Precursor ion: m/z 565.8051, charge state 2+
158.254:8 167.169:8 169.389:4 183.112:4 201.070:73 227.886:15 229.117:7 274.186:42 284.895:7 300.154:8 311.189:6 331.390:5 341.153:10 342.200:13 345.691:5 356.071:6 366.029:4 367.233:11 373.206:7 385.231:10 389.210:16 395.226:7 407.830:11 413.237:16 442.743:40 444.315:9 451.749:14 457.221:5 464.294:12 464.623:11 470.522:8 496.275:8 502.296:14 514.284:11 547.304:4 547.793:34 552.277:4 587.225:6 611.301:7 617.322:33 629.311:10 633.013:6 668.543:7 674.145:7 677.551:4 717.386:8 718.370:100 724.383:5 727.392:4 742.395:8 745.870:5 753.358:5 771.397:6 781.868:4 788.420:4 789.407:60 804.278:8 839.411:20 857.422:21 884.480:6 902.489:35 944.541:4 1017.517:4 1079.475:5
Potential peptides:
1. LDLATN[Deamidated]IDVR | very high
Modifications: deamidation on N6; Molecular formula: C48H83N13O18; Precursor mass error: -2.0 ppm; Explained intensity: 59%; Bond coverage: 8 of 9; Neutral mass: 1129.596 Da
Interpreted peaks:
158.254 8 none
167.169 8 none
169.389 4 none
183.112 4 none
201.070 73 none
227.886 15 none
229.117 7 b2
274.186 42 y2
284.895 7 none
300.154 8 int(DLA)
311.189 6 none
331.390 5 none
341.153 10 none
342.200 13 b3
345.691 5 none
356.071 6 none
366.029 4 none
367.233 11 none
373.206 7 none
385.231 10 none
389.210 16 y3
395.226 7 b4-18
407.830 11 none
413.237 16 b4
442.743 40 y8-18^2+
444.315 9 none
451.749 14 y8^2+
457.221 5 none
464.294 12 none
464.623 11 none
470.522 8 none
496.275 8 b5-18
502.296 14 y4
514.284 11 b5
547.304 4 none
547.793 34 none
552.277 4 none
587.225 6 none
611.301 7 b6-18
617.322 33 y5
629.311 10 b6
633.013 6 none
668.543 7 none
674.145 7 none
677.551 4 none
717.386 8 none
718.370 100 y6
724.383 5 b7-18
727.392 4 none
742.395 8 b7
745.870 5 none
753.358 5 none
771.397 6 y7-18
781.868 4 none
788.420 4 none
789.407 60 y7
804.278 8 none
839.411 20 b8-18
857.422 21 b8
884.480 6 y8-18
902.489 35 y8
944.541 4 none
1017.517 4 y9
1079.475 5 none

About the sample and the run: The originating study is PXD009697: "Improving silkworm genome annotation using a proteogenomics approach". Sampled organism(s): Bombyx mori. Proteogenomic reannotation of the silkworm genome using about 9.8 million mass spectra pooled from earlier proteomics analyses of many silkworm tissues (silk glands, gonads, head, brain, endocrine glands, hemolymph, fat body, embryo) of domestic silkworm and posterior silk gland of wild silkworm. Spectra were searched to find new genes, splice variants and corrected gene models. Proteolytic enzyme: trypsin. Spectrometer: LTQ Orbitrap.